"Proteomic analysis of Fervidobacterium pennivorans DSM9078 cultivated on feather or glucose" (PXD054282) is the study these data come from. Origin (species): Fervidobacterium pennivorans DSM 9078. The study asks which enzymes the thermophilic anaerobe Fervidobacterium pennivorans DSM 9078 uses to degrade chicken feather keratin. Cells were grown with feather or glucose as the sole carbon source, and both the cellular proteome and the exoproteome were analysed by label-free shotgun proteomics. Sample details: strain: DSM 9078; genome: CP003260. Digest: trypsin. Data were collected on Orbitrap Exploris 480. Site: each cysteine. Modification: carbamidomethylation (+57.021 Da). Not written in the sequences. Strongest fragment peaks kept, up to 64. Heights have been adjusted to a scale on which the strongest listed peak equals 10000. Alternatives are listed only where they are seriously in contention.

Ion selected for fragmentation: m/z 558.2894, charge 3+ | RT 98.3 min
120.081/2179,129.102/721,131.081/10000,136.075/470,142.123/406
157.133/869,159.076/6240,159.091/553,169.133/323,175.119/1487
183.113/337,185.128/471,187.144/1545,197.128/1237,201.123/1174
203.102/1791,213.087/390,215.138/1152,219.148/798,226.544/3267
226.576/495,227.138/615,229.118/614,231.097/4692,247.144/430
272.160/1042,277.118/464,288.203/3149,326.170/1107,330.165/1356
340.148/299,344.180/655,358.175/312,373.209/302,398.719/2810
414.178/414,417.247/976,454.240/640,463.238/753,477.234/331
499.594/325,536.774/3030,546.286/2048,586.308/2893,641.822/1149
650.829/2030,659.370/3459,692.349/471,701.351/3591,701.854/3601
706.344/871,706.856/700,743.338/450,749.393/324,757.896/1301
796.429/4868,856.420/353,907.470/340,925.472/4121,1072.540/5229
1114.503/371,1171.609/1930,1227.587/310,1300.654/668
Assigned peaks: Imm-F 120.08, a2+ 131.08, internal AL-CO 157.13, b2+ 159.08, y1+ 175.12, internal AL 185.13, internal LT-CO 187.14, internal LT-H2O 197.13, internal EV-CO 201.12, internal TE-CO 203.10, internal TE-H2O 213.09, internal LT 215.14, internal VF-CO 219.15, internal EV 229.12, internal TE 231.10, internal VF 247.14, b3+ 272.16, internal FE 277.12, y2+ 288.20, internal LTE-H2O 326.17, internal TEV 330.17, internal LTE 344.18, b4+ 373.21, y6++ 398.72, internal FEH 414.18, y3+ 417.25, y7++ 463.24, internal TEVF 477.23, y8++ 536.77, y4+ 546.29, y9++ 586.31, y10-H2O++ 641.82, y10++ 650.83, y5+ 659.37, y11-H2O++ 692.35, y11++ 701.35, y11++ M+1 701.85, y12++ 757.90, y6+ 796.43, y7-H2O+ 907.47, y7+ 925.47, y8+ 1072.54, y9+ 1171.61, y10+ 1300.65
Putative peptide: SALTEVFEHLEELR - very strong, 99%
Mods: none | Monoisotopic mass: 1671.8468 Da | Intensity explained: 88% | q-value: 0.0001 | Observed mass: 1671.846 Da